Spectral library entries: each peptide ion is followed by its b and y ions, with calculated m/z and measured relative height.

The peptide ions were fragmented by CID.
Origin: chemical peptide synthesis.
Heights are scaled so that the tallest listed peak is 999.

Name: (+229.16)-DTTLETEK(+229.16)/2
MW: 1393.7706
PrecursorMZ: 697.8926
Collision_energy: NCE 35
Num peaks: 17
345.197 559 b1
368.208 10 y4++
376.276 609 y1
424.750 30 y5++
446.245 260 b2
475.274 20 y6++
505.318 260 y2
547.292 380 b3
606.366 999 y3
660.377 500 b4
735.409 529 y4
789.419 939 b5
848.493 470 y5
890.467 200 b6
949.540 420 y6
1019.509 480 b7
1050.588 589 y7

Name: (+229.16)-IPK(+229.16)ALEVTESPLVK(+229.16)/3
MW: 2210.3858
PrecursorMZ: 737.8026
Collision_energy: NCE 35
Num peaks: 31
343.254 250 b1
376.276 210 y1
399.286 20 b3++
434.805 70 b4++
475.344 130 y2
491.347 100 b5++
555.868 410 b6++
588.428 80 y3
605.402 360 b7++
655.926 200 b8++
685.481 719 y4
707.921 10 y11++
720.447 609 b9++
763.963 729 b10++
772.513 310 y5
797.565 10 b3
812.490 40 b11++
868.602 130 b4
901.556 120 y6
918.566 140 b13++
935.077 999 y13++
981.686 20 b5
1002.603 170 y7
1101.672 90 y8
1110.729 30 b6
1209.797 20 b7
1230.714 50 y9
1310.845 10 b8
1343.798 10 y10
1439.887 20 b9
1526.919 20 b10

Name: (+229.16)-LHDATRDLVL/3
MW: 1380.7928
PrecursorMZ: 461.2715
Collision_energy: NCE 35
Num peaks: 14
231.170 10 y2
240.660 30 b2++
298.174 70 b3++
333.692 40 b4++
343.254 10 b1
384.216 170 b5++
480.313 20 b2
520.280 40 y9++
576.322 250 b8++
595.340 10 b3
625.856 999 b9++
716.430 20 y6
787.467 20 y7
902.494 10 y8

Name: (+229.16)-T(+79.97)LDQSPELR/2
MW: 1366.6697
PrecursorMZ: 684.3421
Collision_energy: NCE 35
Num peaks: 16
288.203 509 y2
365.198 20 y6++
411.184 190 b1
479.254 20 y8++
514.298 320 y4
524.268 40 b2
601.330 240 y5
639.295 839 b3
729.389 999 y6
767.354 200 b4
844.416 180 y7
854.386 130 b5
951.439 20 b6
957.500 380 y8
1080.481 340 b7
1193.565 80 b8

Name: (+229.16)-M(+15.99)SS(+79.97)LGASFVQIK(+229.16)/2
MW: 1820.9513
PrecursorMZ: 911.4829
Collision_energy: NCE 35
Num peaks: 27
376.276 629 y1
377.206 180 b1
464.238 50 b2
489.360 250 y2
511.316 30 y7++
539.827 20 y8++
596.369 20 y9++
617.418 370 y3
631.236 40 b3
679.868 30 y10++
716.487 190 y4
723.384 430 y11++
744.320 50 b4
801.342 260 b5
863.555 999 y5
872.379 490 b6
950.587 430 y6
959.411 60 b7
1021.624 200 y7
1078.646 450 y8
1106.479 30 b8
1191.730 569 y9
1205.547 220 b9
1333.606 120 b10
1358.728 50 y10
1445.760 100 y11
1446.690 290 b11

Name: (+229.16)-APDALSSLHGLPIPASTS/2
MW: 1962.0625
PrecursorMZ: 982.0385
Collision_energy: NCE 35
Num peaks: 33
301.207 40 b1
462.219 609 y5
490.264 10 y10++
513.287 240 b3
561.311 130 b9++
575.304 20 y6
584.324 60 b4
589.822 460 b10++
646.364 699 b11++
672.356 360 y7
694.890 170 b12++
697.408 80 b5
751.432 909 b13++
784.440 60 b6
785.440 60 y8
799.959 30 b14++
835.477 360 b15++
842.462 100 y9
871.472 130 b7
878.993 140 b16++
929.517 90 b17++
984.556 80 b8
1092.605 20 y11
1121.615 330 b9
1178.637 180 b10
1179.637 110 y12
1266.669 30 y13
1291.721 999 b11
1379.753 20 y14
1388.774 10 b12
1450.790 160 y15
1501.858 450 b13
1662.870 80 y17

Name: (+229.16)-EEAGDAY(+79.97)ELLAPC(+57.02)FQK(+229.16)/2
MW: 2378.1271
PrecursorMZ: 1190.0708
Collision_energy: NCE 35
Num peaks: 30
359.213 20 b1
376.276 70 y1
488.255 50 b2
504.334 20 y2
559.292 40 b3
616.314 20 b4
651.403 30 y3
731.341 300 b5
802.378 50 b6
811.433 20 y4
882.417 10 y12++
908.486 999 y5
910.928 40 y13++
946.447 10 y14++
979.523 420 y6
1045.408 60 b7
1092.607 160 y7
1174.450 70 b8
1205.691 70 y8
1287.534 160 b9
1334.734 60 y9
1400.618 340 b10
1471.656 559 b11
1568.708 20 b12
1577.764 30 y10
1648.801 160 y11
1763.828 10 y12
1820.849 30 y13
1875.807 10 b14
1891.886 20 y14

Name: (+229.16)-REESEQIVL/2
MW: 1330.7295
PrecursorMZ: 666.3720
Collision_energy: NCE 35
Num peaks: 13
231.170 20 y2
386.271 10 b1
430.719 80 b5++
494.749 500 b6++
515.314 10 b2
551.291 999 b7++
600.825 809 b8++
601.356 400 y5
644.357 40 b3
860.431 40 b5
988.490 90 b6
1101.574 110 b7
1200.642 10 b8

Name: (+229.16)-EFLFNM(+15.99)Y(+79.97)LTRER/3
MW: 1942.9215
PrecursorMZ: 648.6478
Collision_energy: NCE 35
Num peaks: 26
230.635 210 y3++
281.159 310 y4++
304.162 230 y2
337.701 430 y5++
359.213 150 b1
459.216 160 y6++
460.263 70 y3
506.281 290 b2
532.733 90 y7++
561.310 120 y4
589.755 320 y8++
619.365 879 b3
663.289 80 y9++
674.394 70 y5
719.831 30 y10++
766.434 629 b4
793.365 160 y11++
820.891 340 b10++
880.477 410 b5
885.412 999 b11++
917.424 270 y6
1027.512 40 b6
1064.459 20 y7
1178.502 10 y8
1270.542 50 b7
1383.626 40 b8

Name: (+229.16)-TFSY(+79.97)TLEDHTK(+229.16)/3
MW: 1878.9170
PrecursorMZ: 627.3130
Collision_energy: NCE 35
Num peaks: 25
239.165 20 y2++
307.695 390 y3++
331.218 80 b1
365.208 260 y4++
376.276 609 y1
429.730 140 y5++
477.323 999 y2
478.286 330 b2
486.272 70 y6++
536.795 50 y7++
565.318 80 b3
614.382 350 y3
658.310 20 y8++
702.308 290 b9++
729.409 220 y4
752.832 180 b10++
775.360 170 y10++
808.348 90 b4
858.452 100 y5
909.396 190 b5
971.536 10 y6
1022.480 200 b6
1072.584 20 y7
1151.522 310 b7
1266.549 370 b8

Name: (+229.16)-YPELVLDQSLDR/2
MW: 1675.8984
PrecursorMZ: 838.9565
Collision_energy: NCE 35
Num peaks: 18
393.234 370 b1
490.262 30 y4
618.321 509 y5
619.329 270 b3
642.843 10 y11++
732.413 220 b4
733.348 120 y6
831.481 40 b5
846.432 60 y7
944.565 110 b6
945.500 130 y8
1058.584 190 y9
1059.592 809 b7
1187.651 70 b8
1274.683 30 b9
1284.679 999 y11
1387.767 10 b10
1502.794 170 b11